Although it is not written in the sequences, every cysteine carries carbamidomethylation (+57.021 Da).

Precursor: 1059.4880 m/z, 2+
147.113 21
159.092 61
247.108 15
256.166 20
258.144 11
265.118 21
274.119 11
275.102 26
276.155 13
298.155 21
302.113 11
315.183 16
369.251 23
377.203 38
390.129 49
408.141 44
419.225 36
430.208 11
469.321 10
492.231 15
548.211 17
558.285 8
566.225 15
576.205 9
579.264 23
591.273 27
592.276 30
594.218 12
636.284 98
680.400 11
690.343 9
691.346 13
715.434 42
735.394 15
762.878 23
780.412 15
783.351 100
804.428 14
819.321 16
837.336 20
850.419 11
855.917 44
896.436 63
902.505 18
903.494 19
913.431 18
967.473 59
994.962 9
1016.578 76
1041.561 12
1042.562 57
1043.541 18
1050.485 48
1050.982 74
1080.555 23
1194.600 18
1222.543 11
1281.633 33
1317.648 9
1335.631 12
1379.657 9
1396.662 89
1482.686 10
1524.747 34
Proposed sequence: EYDWKDSNLALFGSDTEK
Estimated probability: 0.99
Mods: none
Monoisotopic mass: 2116.9589 Da
Mass error: +1.2 ppm
Matched intensity: 69%
Bond coverage: 17 of 17
Protein's organism: Nematostella vectensis
Observed mass: 2116.961 Da
Order not shown by the fragments: none
Marked peaks: y1 (147.113) | imm. W (159.092) | y2-H2O (258.144) | a2 (265.118) | int DW-CO (274.119) | b2-H2O (275.102) | y2 (276.155) | int DW (302.113) | int WK (315.183) | y3 (377.203) | b3-H2O (390.129) | b3 (408.141) | int DWK (430.208) | y4 (492.231) | a4 (566.225) | b4-H2O (576.205) | y5 (579.264) | b4 (594.218) | y6 (636.284) | y14^2 (762.878) | y7 (783.351) | b6-H2O (819.321) | b6 (837.336) | y15^2 (855.917) | y8 (896.436) | y16^2 (913.431) | y9 (967.473) | y17^2 (994.962) | prec-H2O^2 (1050.485) | prec-NH3^2 (1050.982) | y10 (1080.555) | y11 (1194.600) | b10 (1222.543) | y12 (1281.633) | b11 (1335.631) | y13 (1396.662) | b12 (1482.686) | y14 (1524.747)

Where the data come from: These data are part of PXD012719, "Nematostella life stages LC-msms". Sample source (organism): Nematostella vectensis. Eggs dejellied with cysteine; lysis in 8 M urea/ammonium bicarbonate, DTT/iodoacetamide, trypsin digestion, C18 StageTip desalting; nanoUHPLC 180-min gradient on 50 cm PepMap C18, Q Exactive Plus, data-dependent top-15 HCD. Peptides were generated by digestion with trypsin. Fragmentation was carried out by HCD.